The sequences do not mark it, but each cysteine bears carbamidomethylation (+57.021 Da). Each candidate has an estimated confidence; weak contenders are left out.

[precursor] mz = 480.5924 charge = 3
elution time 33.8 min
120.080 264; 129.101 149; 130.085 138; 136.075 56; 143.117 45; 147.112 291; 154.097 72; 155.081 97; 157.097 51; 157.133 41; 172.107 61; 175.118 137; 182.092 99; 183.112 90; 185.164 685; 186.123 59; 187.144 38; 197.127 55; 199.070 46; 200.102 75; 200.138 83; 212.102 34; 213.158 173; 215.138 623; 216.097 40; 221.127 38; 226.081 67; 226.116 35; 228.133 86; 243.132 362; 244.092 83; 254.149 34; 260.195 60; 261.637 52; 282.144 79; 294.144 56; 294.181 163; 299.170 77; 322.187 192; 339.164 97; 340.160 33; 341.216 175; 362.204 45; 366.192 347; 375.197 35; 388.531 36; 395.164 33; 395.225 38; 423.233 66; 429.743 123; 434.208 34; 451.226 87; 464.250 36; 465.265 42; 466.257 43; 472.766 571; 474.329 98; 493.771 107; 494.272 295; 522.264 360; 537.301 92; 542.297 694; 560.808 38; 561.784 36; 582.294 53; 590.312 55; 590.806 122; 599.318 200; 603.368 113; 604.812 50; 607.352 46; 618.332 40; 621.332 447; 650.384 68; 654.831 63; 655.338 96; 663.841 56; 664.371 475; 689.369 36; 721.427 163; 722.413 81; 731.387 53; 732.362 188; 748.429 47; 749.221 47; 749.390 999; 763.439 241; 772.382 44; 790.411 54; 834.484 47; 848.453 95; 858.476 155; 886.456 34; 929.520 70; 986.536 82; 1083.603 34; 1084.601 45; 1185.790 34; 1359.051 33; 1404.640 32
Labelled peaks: y1 +K at 147.112, y2 +F at 294.181, y3 +T at 395.225, y4 +A at 466.257, y5 +A at 537.301, y6 +L at 650.384, y7 +A at 721.427, y8 +H at 858.476, y8++ at 429.743, y9 +A at 929.520, y9++ at 465.265, y10 +G at 986.536, y10++ at 493.771, y11 +P at 1083.603, y11++ at 542.297, y12++ +N at 599.318, y13++ +E at 663.841, b2 +LE at 243.132, b6 at 582.294, y1-H2O at 129.101, y1-NH3 at 130.085, y12-H2O++ at 590.312, y12-NH3++ at 590.806, y13-H2O++ at 654.831, y13-NH3++ at 655.338, b3-H2O at 339.164, b8-H2O at 772.382, a2 at 215.138, int PGA at 226.116, int HAL at 322.187, int NPGA at 340.160, imm F at 120.080, y11 isotope at 1084.601
Sequences that fit:
#1 LENPGAHALAATFK (high, 99%)
Modified residues: none | Theoretical neutral mass: 1438.7569 Da | Error: -1.0 ppm | Explained intensity: 37% | Backbone bonds with an ion: 13 of 13 | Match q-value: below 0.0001 | Measured neutral mass: 1438.755 Da

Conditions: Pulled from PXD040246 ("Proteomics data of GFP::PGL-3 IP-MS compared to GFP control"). Species sampled: Caenorhabditis elegans. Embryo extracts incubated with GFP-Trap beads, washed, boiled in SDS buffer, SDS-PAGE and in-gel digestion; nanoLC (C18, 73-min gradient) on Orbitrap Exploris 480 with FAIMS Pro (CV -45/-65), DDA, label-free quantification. The sample: material: embryos; treatment: heat stress (26 °C); extract: GFP-Trap immunoprecipitation. Protease: trypsin. Spectra from Orbitrap Exploris 480, fragmentation method HCD.